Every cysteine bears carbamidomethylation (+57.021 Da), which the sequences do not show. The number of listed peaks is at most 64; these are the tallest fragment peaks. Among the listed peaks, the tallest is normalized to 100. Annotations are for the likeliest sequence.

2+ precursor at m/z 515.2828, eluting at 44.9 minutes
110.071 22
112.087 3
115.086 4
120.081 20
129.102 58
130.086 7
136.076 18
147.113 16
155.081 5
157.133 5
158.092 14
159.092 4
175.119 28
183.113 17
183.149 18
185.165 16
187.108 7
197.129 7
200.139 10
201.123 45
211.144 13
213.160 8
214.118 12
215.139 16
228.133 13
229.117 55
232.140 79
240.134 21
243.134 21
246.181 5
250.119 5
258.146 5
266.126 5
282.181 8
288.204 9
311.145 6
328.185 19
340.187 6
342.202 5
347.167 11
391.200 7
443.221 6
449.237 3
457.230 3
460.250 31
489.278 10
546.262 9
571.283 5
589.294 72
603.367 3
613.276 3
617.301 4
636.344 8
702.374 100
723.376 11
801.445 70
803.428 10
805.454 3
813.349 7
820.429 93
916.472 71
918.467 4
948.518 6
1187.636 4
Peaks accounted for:
* 702.374 = y6
* 232.140 = y2
* 589.294 = y5
* 916.472 = y8
* 801.445 = y7
* 229.117 = b2
* 201.123 = a2
* 460.250 = y4
* 175.119 = y1
* 243.134 = int(LE)
* 328.185 = b3
* 185.165 = int(VL-CO)
* 215.139 = int(LE-CO)
* 158.092 = y1-NH3
* 347.167 = y3
* 213.160 = int(VL)
* 443.221 = y4-NH3
* 342.202 = int(VLE)
* 571.283 = y5-H2O
* 112.087 = imm(R-NH3)
* 457.230 = int(DVLE)
Sequence: IDVLELDGR
Certainty: 0.99
Intensity explained: 57%
Bond coverage: 8 of 8
From protein: Low-density lipoprotein receptor-related protein 2 isoform X1 (LOC552358, A0A7M7MMM4)
Residues: 491-499
Taxon: Apis mellifera
Order taken from the database: none

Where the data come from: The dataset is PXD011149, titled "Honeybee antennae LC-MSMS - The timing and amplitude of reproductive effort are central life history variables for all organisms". The sample was sourced from Apis mellifera. Proteolysis was carried out with trypsin. The peptides were measured on Q Exactive.